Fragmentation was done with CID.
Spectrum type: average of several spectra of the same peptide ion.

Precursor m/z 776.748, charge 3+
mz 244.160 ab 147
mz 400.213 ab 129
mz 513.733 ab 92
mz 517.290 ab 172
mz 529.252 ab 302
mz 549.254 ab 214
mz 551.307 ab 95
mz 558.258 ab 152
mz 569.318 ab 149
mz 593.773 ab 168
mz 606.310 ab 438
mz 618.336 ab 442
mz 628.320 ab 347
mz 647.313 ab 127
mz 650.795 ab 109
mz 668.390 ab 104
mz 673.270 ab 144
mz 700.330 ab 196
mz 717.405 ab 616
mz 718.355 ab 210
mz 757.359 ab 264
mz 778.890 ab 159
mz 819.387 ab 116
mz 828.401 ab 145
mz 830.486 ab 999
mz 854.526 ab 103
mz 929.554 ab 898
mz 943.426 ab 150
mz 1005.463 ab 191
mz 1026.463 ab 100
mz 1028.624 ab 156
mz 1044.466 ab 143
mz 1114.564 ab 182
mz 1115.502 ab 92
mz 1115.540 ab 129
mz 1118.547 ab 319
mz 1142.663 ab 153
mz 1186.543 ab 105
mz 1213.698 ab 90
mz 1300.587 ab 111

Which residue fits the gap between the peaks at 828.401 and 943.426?
That is a gap of 115.025, so it matches aspartate (D) (residue mass 115.027).

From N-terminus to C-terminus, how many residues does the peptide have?
23 amino acid residues.

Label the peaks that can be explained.
244.160 is y2 +PK, 517.290 is y5 +SSV, 618.336 is y6 +T, 717.405 is y7 +V, 830.486 is y8 +L, 929.554 is y9 +V, 1028.624 is y10 +V, 1142.663 is y11 +N, 1213.698 is y12 +A, 400.213 is b4, 529.252 is b5 +E, 628.320 is b6 +V, 757.359 is b7 +E, 828.401 is b8 +A, 943.426 is b9 +D, 1044.466 is b10 +T, 1115.502 is b11 +A, 1186.543 is b12 +A, 1300.587 is b13 +N, 1026.463 is b10-H2O

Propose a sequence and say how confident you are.
SAIQEVEADTAANVVLVTSSVPK (99%)

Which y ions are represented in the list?
y2, y5, y6, y7, y8, y9, y10, y11 and y12.